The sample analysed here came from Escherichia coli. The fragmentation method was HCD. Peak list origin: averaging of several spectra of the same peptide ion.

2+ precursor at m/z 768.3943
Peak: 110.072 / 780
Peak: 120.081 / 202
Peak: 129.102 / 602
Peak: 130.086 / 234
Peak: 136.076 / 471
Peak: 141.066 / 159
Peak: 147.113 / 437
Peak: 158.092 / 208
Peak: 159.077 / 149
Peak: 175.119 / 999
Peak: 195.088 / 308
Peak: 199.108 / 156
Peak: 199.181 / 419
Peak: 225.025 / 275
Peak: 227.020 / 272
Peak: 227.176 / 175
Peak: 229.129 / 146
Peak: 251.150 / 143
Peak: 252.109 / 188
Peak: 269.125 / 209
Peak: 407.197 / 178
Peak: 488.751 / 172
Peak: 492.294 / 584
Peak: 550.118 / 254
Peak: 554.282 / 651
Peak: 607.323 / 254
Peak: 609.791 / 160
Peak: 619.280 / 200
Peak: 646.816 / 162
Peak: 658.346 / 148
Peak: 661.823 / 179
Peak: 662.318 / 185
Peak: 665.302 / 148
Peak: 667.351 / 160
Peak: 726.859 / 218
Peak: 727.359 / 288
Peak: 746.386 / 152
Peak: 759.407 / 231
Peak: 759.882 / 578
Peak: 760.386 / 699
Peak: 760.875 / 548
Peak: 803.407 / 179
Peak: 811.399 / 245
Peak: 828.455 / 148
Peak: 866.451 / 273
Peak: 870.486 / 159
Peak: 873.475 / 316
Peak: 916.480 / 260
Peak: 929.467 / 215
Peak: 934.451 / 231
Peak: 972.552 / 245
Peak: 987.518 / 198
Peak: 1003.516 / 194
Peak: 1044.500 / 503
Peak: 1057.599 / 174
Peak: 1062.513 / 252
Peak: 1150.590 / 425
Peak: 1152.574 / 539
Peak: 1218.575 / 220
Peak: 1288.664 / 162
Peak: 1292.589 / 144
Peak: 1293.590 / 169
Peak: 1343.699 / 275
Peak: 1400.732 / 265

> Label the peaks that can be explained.
175.119 is y(1) +R | 492.294 is y(4) +FVA | 607.323 is y(5) +D | 554.282 is y(9)^2+ | 227.176 is b(2) +LL | 658.346 is b(6) | 929.467 is b(8) +RD | 1044.500 is b(9) +D | 158.092 is y(1)-NH3 | 229.129 is y(2)-NH3 | 1292.589 is y(11)-NH3 | 199.181 is a(2) | 759.882 is precursor-NH3^2+ | 120.081 is imm. F | 760.386 is precursor-NH3^2+ isotope | 760.875 is precursor-NH3^2+ 2nd isotope | 1293.590 is y(11)-NH3 isotope

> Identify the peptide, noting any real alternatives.
LLSDTQRDDFVAR
Est. probability: 0.99

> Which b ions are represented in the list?
b2, b6, b8 and b9.

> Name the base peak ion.
The peak at m/z 175.119 comes from y(1), that is, the last residue (R), charge 1+.

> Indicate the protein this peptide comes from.
Methionine synthase (metH, P13009), residues 870 to 882.

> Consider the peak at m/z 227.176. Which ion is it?
The peak at m/z 227.176 is assigned to b(2), which represents the first 2 residues (LL), charge 1+.